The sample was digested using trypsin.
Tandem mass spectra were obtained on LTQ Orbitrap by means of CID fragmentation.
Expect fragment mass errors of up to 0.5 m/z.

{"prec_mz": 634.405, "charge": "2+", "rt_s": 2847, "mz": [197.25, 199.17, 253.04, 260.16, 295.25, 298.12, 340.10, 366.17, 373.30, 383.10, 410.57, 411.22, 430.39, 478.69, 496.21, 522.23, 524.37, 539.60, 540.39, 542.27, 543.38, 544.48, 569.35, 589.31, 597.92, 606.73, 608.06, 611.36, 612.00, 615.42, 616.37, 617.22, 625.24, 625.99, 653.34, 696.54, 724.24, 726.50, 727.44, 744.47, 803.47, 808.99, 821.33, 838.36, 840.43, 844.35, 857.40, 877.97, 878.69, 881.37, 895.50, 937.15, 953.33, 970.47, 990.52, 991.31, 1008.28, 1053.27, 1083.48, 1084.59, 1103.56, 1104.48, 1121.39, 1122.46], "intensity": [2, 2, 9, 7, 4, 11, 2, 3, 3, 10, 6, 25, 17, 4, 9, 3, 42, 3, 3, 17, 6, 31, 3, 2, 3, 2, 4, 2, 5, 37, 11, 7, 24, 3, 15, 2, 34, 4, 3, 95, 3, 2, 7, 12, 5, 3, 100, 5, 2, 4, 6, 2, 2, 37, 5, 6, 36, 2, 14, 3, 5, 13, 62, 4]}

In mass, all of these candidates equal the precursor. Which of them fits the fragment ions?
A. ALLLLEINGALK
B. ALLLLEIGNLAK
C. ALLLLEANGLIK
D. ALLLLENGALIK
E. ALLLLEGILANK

C, peptide ALLLLEANGLIK.

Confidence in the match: 99%
Assignments:
m/z 260.16: y2
m/z 298.12: b3
m/z 373.30: y3
m/z 383.10: a4
m/z 411.22: b4
m/z 430.39: y4
m/z 496.21: a5
m/z 524.37: b5
m/z 542.27: y10++
m/z 544.48: y5
m/z 615.42: y6
m/z 616.37: y6 isotope
m/z 625.24: parent-H2O++
m/z 653.34: b6
m/z 724.24: b7
m/z 744.47: y7
m/z 821.33: b8-NH3
m/z 838.36: b8
m/z 840.43: y8-NH3
m/z 857.40: y8
m/z 895.50: b9
m/z 970.47: y9
m/z 990.52: b10-H2O
m/z 1008.28: b10
m/z 1083.48: y10
m/z 1084.59: y10 isotope
m/z 1103.56: b11-H2O
m/z 1104.48: b11-NH3
m/z 1121.39: b11
m/z 1122.46: b11 isotope